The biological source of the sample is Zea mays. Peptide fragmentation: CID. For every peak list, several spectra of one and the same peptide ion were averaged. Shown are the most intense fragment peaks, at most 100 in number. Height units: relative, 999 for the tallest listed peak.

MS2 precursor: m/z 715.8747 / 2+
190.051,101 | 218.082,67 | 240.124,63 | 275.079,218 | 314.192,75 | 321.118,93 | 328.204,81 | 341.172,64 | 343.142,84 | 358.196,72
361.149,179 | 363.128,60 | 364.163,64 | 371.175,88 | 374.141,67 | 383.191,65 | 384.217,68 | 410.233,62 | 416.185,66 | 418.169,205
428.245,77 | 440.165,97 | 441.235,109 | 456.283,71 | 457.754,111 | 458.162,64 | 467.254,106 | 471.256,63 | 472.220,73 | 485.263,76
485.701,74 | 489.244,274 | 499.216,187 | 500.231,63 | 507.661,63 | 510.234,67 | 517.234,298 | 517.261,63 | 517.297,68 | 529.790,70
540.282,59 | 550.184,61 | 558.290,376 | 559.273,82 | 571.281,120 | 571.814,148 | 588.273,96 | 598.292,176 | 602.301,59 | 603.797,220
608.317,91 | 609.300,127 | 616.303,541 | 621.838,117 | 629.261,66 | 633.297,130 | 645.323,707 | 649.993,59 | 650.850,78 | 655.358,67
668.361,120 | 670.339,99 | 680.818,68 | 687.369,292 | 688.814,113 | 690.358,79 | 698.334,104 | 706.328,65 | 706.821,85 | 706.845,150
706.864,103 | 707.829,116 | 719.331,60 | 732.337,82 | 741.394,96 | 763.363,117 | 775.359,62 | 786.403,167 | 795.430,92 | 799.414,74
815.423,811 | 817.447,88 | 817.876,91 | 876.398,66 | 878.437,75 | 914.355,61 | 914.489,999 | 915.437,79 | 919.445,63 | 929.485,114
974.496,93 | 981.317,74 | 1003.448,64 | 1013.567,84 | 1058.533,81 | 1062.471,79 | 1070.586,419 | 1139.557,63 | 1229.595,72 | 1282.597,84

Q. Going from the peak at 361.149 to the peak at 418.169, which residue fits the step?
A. Peak-to-peak difference 57.020; matches glycine (G), residue mass 57.021.

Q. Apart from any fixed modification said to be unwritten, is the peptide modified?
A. No, nothing to report.

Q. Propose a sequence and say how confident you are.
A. MGTAGVVVASSPGAAR, probability 0.99

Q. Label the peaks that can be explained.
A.
471.256	y5
558.290	y6
645.323	y7
815.423	y9
914.489	y10
457.754	y10(2+)
1013.567	y11
1070.586	y12
621.838	y14(2+)
361.149	b4
418.169	b5
517.234	b6
616.303	b7
786.403	b9
540.282	y6-H2O
698.334	y8-H2O
343.142	b4-H2O
499.216	b6-H2O
598.292	b7-H2O
489.244	a6
706.864	parent-H2O(2+)

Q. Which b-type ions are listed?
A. b4, b5, b6, b7 and b9.

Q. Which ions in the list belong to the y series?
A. y5, y6, y7, y9, y10, y11, y12 and y14.

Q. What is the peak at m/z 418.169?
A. What appears at m/z 418.169 is b5, namely the first 5 residues (MGTAG), charge 1+.

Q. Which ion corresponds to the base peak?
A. Identity of m/z 914.489: y10 - the last 10 residues (VVASSPGAAR), charge 1+.